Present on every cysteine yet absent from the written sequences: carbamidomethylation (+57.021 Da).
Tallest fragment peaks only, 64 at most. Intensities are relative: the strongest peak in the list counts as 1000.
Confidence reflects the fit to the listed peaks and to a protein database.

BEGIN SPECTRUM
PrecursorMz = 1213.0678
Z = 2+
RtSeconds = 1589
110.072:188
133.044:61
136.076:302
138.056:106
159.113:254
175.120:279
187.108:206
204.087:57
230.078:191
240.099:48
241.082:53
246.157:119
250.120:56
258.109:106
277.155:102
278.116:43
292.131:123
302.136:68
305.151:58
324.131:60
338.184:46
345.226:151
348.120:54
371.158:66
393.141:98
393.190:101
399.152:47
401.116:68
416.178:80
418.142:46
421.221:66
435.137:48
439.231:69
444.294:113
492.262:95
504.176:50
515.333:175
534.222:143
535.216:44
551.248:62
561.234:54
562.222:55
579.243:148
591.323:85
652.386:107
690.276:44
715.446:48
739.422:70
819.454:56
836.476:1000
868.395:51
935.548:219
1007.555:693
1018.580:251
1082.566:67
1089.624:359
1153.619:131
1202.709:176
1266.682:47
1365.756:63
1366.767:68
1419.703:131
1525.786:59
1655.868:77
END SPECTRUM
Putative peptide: SVDNYQECYLAM(ox)VPSHAVVAR
Conf.: firm
Modifications: oxidation on M12; Mass error: +0.3 ppm; Share of listed intensity explained: 72%; Bond coverage: 14 of 20; Precursor neutral mass: 2424.121 Da; Order not fixed by the main ion series: S1-V2, Q6-L10, A11-M12
Ions assigned: 836.476: y8, 1089.624: y11-CH4SO, 136.076: Y immonium, 175.120: y1, 159.113: a2, 1018.580: y10-CH4SO, 935.548: y9, 187.108: b2, 230.078: int(DN), 110.072: H immonium, 1202.709: y12-CH4SO, 515.333: y5, 345.226: y3, 579.243: b5, 1153.619: y11, 292.131: int(YQ), 246.157: y2, 444.294: y4, 652.386: y6, 258.109: int(QE), 277.155: int(YL), 393.190: int(PSHA), 393.141: int(DNY), 591.323: int(PSHAVV), 416.178: b4, 739.422: y7, 302.136: b3, 421.221: int(VPSH), 551.248: a5, 133.044: C(cam) immonium, 250.120: int(NY-CO), 819.454: y8-NH3, 562.222: b5-NH3, 561.234: b5-H2O, 240.099: int(QE-H2O), 399.152: b4-NH3, 418.142: int(QEC), 535.216: int(NYQE), 690.276: b6-NH3, 278.116: int(NY)

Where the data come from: Protein digestion was performed with trypsin. The instrument was Q Exactive, and the fragmentation method was HCD.